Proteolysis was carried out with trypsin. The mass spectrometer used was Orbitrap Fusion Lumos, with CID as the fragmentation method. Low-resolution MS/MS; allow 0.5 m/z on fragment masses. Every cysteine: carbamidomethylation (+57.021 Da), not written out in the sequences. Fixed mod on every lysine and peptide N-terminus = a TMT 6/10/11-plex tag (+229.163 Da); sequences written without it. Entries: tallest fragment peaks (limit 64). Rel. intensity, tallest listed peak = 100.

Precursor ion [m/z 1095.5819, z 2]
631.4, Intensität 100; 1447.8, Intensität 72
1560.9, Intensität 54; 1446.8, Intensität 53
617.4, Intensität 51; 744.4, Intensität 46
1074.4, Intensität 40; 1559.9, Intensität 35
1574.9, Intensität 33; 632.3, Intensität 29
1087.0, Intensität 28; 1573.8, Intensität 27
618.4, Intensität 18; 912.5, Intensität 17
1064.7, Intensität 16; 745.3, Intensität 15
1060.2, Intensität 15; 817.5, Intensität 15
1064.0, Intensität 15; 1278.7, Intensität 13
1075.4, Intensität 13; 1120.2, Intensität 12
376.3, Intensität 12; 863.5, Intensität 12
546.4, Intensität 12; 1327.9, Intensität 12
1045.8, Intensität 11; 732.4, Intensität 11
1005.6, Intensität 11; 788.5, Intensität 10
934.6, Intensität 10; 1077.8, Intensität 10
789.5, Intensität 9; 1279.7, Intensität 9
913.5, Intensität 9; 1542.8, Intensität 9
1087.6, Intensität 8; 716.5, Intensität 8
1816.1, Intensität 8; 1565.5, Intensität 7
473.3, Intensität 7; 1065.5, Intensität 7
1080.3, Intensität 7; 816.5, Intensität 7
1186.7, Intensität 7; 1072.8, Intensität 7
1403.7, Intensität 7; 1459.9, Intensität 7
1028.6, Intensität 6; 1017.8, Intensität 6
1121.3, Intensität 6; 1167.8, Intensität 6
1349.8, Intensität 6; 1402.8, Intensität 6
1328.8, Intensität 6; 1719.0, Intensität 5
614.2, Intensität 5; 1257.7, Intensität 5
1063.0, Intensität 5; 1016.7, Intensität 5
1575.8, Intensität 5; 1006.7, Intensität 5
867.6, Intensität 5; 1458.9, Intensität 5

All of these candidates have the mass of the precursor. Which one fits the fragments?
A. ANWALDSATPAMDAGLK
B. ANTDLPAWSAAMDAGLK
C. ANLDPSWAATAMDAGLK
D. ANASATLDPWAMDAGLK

B fits best.

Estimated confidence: almost certain
Marked peaks: 376.3 is y1 | 546.4 is y3 | 614.2 is b4-17 | 617.4 is y4 | 618.4 is y4 M+1 | 631.4 is b4 | 632.3 is b4 M+1 | 716.5 is a5 | 732.4 is y5 | 744.4 is b5 | 745.3 is b5 M+1 | 863.5 is y6 | 912.5 is b7 | 913.5 is b7 M+1 | 934.6 is y7 | 1005.6 is y8 | 1006.7 is y8 M+1 | 1167.8 is b9-18 | 1278.7 is y10 | 1279.7 is y10 M+1 | 1349.8 is y11 | 1446.8 is y12 | 1458.9 is b12 | 1542.8 is y13-17 | 1559.9 is y13 | 1573.8 is b13